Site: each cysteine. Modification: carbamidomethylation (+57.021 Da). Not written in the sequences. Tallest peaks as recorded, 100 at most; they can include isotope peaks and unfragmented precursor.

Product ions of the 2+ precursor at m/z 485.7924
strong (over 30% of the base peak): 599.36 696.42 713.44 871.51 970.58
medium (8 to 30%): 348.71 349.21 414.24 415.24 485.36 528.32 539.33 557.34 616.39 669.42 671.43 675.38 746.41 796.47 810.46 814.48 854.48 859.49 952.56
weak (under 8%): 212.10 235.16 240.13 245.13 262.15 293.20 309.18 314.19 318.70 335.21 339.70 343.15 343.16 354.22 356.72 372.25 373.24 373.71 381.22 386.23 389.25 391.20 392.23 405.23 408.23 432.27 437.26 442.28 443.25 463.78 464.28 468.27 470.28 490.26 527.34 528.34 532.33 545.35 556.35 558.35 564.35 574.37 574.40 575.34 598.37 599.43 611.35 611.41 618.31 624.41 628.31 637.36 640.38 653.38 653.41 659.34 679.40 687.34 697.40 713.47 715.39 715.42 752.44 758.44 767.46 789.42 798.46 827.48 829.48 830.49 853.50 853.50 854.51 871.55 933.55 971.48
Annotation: no ion series assigned
Assignment: unidentified
Measured neutral mass: 969.570 Da

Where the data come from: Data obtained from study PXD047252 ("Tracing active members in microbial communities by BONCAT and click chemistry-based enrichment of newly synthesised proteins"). Species listed for the study: Saccharomyces cerevisiae and Escherichia coli str. K-12 substr. W3110. The sample was digested using trypsin. Instrument used: Bruker Daltonics timsTOF series.